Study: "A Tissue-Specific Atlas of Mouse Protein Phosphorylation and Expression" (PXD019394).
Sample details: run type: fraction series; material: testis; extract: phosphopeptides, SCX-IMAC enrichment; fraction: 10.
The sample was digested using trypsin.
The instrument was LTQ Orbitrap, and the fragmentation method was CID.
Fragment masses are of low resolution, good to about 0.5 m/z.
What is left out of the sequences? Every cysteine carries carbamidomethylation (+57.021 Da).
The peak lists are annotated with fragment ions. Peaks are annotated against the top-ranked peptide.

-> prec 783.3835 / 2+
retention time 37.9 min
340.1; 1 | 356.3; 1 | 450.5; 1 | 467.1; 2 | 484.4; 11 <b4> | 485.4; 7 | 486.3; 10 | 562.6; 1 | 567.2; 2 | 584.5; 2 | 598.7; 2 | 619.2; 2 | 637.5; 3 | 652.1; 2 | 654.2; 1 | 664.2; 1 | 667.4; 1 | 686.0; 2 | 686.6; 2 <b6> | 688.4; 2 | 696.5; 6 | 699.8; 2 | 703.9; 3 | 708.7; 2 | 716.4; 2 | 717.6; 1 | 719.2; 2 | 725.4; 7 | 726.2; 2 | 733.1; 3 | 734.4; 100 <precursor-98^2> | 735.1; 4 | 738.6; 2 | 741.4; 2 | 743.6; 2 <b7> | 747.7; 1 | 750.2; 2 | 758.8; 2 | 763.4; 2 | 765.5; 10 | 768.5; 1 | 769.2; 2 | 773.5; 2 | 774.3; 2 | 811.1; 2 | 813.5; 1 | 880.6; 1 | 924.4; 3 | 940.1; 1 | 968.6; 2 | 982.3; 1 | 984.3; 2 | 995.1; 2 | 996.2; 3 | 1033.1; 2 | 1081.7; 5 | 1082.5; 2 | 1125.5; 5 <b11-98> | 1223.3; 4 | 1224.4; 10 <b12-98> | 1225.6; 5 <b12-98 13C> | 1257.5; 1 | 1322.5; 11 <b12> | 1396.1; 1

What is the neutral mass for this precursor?
Neutral mass = 2 × (m/z − 1.00728) = 1564.752 Da.

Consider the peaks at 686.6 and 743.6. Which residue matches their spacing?
The interval measures 57.0 and matches glycine (G), residue mass 57.0.

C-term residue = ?
Lysine [K].

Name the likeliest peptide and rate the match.
RLVDSDGS(ph)LAEVPK
Posterior probability: 95%
Runners-up: none

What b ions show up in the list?
b4, b6, b7 and b12.